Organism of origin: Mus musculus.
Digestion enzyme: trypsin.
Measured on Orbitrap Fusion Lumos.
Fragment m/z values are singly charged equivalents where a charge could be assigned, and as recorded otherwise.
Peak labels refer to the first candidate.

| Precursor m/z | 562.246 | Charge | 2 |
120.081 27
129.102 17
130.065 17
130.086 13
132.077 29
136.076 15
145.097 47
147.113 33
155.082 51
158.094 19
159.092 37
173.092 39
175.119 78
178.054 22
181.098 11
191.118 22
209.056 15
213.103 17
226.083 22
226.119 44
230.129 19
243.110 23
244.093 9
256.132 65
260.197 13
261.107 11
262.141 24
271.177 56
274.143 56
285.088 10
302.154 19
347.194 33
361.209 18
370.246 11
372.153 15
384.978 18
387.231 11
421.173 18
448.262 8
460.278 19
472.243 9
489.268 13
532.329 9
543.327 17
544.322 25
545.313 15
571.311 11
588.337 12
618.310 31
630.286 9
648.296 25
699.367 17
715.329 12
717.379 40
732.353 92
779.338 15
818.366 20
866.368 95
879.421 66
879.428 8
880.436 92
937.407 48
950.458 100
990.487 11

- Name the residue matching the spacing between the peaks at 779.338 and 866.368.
  Gap: 87.030 | Match: serine (S) | Residue mass: 87.032

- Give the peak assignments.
  175.12 -> y1 | 648.30 -> y5 | 779.34 -> y6 | 866.37 -> y7 | 937.41 -> y8 | 158.09 -> y1-17 | 630.29 -> y5-18 | 230.13 -> a2 | 159.09 -> immonium W

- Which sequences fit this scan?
  WASMSEEQR - high, 99%

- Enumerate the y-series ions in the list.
  y1, y5, y6, y7 and y8.

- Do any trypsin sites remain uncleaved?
  Count: 0.